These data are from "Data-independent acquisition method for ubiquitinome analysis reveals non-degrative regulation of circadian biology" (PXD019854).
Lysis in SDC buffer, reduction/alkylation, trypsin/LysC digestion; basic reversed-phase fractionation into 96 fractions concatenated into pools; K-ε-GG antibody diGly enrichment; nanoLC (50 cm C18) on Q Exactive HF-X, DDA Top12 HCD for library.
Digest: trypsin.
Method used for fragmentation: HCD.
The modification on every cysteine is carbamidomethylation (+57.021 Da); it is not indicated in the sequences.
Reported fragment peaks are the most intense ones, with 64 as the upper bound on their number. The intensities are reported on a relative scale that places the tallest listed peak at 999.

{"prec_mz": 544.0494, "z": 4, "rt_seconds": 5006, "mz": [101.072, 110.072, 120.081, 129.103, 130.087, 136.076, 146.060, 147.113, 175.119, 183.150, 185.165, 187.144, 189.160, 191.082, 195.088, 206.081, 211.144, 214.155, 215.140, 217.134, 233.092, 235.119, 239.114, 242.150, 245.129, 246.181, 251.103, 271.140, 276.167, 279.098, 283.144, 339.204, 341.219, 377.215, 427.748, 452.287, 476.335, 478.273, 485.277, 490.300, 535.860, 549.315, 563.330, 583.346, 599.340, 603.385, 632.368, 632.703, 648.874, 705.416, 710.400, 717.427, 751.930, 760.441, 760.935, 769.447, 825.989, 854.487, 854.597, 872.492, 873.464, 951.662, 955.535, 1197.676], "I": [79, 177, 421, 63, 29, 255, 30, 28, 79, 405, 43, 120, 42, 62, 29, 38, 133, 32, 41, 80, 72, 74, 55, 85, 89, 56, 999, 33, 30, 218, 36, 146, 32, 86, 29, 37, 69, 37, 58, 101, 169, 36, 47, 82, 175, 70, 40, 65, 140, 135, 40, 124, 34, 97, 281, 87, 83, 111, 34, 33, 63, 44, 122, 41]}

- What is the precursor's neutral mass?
  Taking the proton mass 1.00728 off the m/z and then multiplying by 4 gives 2172.168 Da.

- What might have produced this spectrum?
  DYFPIQLVK[+114.0429]THNLLTTR
Match confidence: 0.99
Competing matches: none found

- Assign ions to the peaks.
  175.12 -> y1, 276.17 -> y2, 377.22 -> y3, 490.30 -> y4, 603.39 -> y5, 717.43 -> y6, 854.49 -> y7, 427.75 -> y7++, 955.54 -> y8, 478.27 -> y8++, 1197.68 -> y9, 599.34 -> y9++, 648.87 -> y10++, 705.42 -> y11++, 769.45 -> y12++, 825.99 -> y13++, 583.35 -> y14+++, 632.37 -> y15+++, 279.10 -> b2, 760.44 -> y12-H2O++, 760.94 -> y12-NH3++, 251.10 -> a2, 183.15 -> int PI-CO, 187.14 -> int LT-CO, 211.14 -> int PI, 214.16 -> int IQ-CO, 215.14 -> int LT, 217.13 -> int FP-CO, 239.11 -> int TH, 242.15 -> int IQ, 245.13 -> int FP, 339.20 -> int PIQ, 341.22 -> int QLV, 452.29 -> int PIQL, 101.07 -> immonium Q, 110.07 -> immonium H, 120.08 -> immonium F, 136.08 -> immonium Y, 632.70 -> y15+++ isotope

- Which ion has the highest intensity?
  The ion observed at m/z 251.103 is a2. It represents the first 2 residues (DY), charge 1+, minus CO.

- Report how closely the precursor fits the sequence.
  A theoretical m/z of 544.0496 puts the error at -0.3 ppm.

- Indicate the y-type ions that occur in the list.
  y1, y2, y3, y4, y5, y6, y7, y8, y9, y10, y11, y12, y13, y14 and y15.